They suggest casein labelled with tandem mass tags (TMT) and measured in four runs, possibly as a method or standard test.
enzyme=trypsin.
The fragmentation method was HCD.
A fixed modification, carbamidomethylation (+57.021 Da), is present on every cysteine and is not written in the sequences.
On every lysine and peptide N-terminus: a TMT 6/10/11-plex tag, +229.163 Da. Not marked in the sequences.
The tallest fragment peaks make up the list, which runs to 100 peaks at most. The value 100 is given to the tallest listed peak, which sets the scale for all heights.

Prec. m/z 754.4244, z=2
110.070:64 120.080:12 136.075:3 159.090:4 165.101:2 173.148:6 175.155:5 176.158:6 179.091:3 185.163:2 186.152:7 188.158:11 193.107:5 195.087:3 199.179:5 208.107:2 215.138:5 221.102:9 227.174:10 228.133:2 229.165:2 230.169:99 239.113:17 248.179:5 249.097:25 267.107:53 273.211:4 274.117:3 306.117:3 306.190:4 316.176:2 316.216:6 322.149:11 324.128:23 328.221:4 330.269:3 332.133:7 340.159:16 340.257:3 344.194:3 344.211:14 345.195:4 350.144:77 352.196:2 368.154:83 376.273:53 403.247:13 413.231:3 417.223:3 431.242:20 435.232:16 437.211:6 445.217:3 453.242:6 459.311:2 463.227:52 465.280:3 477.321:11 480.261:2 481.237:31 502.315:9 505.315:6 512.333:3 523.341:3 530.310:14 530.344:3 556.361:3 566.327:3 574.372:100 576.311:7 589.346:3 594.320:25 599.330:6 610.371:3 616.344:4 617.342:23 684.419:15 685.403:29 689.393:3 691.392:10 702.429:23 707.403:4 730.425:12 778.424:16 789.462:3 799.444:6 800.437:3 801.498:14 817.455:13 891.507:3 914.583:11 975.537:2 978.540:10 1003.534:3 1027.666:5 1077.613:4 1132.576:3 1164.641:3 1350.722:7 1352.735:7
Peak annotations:
m/z 376.273: y1
m/z 505.315: y2
m/z 691.392: y3
m/z 778.424: y4
m/z 891.507: y5
m/z 978.540: y6
m/z 1077.613: y7
m/z 1164.641: y8
m/z 344.211: b1
m/z 431.242: b2
m/z 530.310: b3
m/z 617.342: b4
m/z 730.425: b5
m/z 817.455: b6
m/z 1003.534: b7
m/z 1132.576: b8
m/z 413.231: b2-18
m/z 599.330: b4-18
m/z 799.444: b6-18
m/z 800.437: b6-17
m/z 316.216: a1
m/z 403.247: a2
m/z 502.315: a3
m/z 589.346: a4
m/z 702.429: a5
m/z 789.462: a6
m/z 975.537: a7
m/z 159.090: imm(W)
m/z 230.169: whole tag
Possible sequences: {"NSVSLSWEK": "99%"}
Modified residues: only the fixed ones; Formula: C62[13C]8H112N14[15N]2O20; Theoretical neutral mass: 1506.8448 Da; Mass error: -7.0 ppm; Explained intensity: 30%; Bond coverage: 8 of 8; Stretches of unproven order: none